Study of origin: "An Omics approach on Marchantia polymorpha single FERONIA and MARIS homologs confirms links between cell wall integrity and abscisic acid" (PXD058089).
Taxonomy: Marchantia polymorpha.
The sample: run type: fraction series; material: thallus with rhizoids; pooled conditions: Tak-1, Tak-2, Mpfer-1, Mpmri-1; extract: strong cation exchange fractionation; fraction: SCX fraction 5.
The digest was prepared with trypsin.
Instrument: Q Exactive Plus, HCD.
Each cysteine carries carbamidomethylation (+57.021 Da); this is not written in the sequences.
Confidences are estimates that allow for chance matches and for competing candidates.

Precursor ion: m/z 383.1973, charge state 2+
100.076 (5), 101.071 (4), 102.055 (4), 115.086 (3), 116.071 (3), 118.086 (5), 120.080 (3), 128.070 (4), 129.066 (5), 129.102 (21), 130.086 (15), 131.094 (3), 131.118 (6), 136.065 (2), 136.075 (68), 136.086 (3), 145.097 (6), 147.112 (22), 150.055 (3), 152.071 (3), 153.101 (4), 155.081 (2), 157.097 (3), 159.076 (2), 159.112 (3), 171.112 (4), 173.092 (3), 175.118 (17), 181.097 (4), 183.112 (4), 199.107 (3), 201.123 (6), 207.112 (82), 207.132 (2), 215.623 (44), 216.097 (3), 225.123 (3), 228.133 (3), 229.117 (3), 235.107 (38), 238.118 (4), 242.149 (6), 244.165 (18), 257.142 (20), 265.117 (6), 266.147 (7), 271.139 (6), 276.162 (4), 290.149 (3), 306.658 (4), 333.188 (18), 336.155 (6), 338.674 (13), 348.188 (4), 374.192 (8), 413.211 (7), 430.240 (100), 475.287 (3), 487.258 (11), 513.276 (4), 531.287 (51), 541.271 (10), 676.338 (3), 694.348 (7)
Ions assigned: 175.118 -> y1 +R, 333.188 -> y3 +GT, 430.240 -> y4 +P, 215.623 -> y4²⁺, 531.287 -> y5 +T, 266.147 -> y5²⁺, 694.348 -> y6 +Y, 235.107 -> b2 +AY, 336.155 -> b3 +T, 413.211 -> y4-NH3, 513.276 -> y5-H2O, 257.142 -> y5-H2O²⁺, 676.338 -> y6-H2O, 338.674 -> y6-H2O²⁺, 207.112 -> a2, 374.192 -> precursor-H2O²⁺, 155.081 -> int(PG), 159.076 -> int(GT), 171.112 -> int(TP-CO), 181.097 -> int(TP-H2O), 199.107 -> int(TP), 265.117 -> int(YT), 136.075 -> Imm-Y
Call: AYTPGTR, 0.99
PTMs: none | Elemental formula: C33H52N10O11 | Calculated monoisotopic mass: 764.3817 Da | Cleavages seen: 5 of 6 | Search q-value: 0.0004 | Species: Marchantia polymorpha | Precursor neutral mass: 764.380 Da | Order taken from the database: G5-T6